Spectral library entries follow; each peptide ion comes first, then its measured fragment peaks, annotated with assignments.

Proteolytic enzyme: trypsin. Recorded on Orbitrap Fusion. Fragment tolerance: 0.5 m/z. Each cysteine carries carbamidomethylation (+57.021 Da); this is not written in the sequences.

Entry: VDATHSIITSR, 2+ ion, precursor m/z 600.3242
129.11 39
130.07 16
136.10 20
147.05 29
159.08 23
173.12 17
175.08 21 y1
187.09 29 a2
215.10 35 b2
226.10 12
248.15 15
286.11 24 b3
363.20 19 y3
387.19 13 b4
398.22 29
407.24 77 y7^2
407.70 27
419.19 14
437.20 13
450.69 28
451.22 14
457.71 27 y8^2
458.21 19
475.26 14
476.28 31 y4
484.18 15
493.27 56 y9^2
493.76 29
496.24 16 a5
507.24 29
507.77 16
524.20 28 b5
546.32 14
550.75 49 y10^2
551.25 31
559.22 16
567.71 13
568.28 66
568.77 48
569.26 17
579.27 14
582.28 20
584.28 13
589.34 37 y5
590.81 17
591.27 71 parent-H2O^2
591.72 53
592.23 14
611.34 13 b6
616.29 22
676.35 100 y6
677.35 24 y6 M+1
699.32 20
700.30 14
769.36 15
769.87 16
813.45 74 y7
814.44 28 y7 M+1
836.44 13
837.41 12
900.49 16
914.44 23 y8
915.41 13 y8 M+1
985.52 20 y9
P(correct): 0.99